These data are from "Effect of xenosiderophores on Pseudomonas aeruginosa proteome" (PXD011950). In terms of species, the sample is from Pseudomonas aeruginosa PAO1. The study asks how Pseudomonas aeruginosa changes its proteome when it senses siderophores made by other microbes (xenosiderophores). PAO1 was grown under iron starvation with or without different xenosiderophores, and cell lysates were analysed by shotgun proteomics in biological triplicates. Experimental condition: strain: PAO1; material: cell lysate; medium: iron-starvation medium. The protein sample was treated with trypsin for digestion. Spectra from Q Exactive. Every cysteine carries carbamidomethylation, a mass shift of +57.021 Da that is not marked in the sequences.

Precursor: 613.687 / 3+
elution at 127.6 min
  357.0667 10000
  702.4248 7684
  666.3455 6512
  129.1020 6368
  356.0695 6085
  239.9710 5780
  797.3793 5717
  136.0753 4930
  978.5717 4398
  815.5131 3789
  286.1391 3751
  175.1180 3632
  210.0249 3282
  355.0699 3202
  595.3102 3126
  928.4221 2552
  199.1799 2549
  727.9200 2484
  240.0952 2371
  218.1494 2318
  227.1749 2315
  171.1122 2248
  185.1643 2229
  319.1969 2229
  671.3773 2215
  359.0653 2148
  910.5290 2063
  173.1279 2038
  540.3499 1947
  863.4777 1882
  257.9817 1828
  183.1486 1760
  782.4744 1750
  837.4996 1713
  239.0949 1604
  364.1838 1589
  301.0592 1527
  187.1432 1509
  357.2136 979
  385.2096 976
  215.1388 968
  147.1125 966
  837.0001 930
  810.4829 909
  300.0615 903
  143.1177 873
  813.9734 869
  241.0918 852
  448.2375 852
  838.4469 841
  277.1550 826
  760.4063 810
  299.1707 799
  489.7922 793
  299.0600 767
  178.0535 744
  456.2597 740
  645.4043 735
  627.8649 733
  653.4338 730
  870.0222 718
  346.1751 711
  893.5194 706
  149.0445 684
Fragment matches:
| m/z | ion |
|---|---|
| 175.1180 | y1 |
| 645.4043 | y6 |
| 702.4248 | y7 |
| 815.5131 | y8 |
| 978.5717 | y9 |
| 489.7922 | y9^2+ |
| 627.8649 | y11^2+ |
| 671.3773 | y12^2+ |
| 727.9200 | y13^2+ |
| 863.4777 | y16^2+ |
| 171.1122 | b2 |
| 286.1391 | b3 |
| 385.2096 | b4 |
| 143.1177 | a2 |
| 357.2136 | a4 |
| 346.1751 | internal LSY-H2O |
| 364.1838 | internal LSY |
| 136.0753 | imm. Y |
Proposed peptides: {"LGDVLSYLYLGSAALKR": "very high"}
Modifications: none | Molecular formula: C85H139N21O24 | Bond coverage: 11 of 16 | Protein: Acyl-coenzyme A dehydrogenase (PA2815, Q9I028) | Location: 618-634 | Species: Pseudomonas aeruginosa | Residues the ladder does not order: Y7-L8, S12-K16
Probable co-eluting peptide: LKLNAIEQMMAFETAK (3+, m/z 613.32): y1 147.1125, y2 218.1494, y3 319.1969, y4 448.2375, b5 540.3499, y5 595.3102, b6 653.4338, y6 666.3455, b7 782.4744, b8 910.5290, y8 928.4221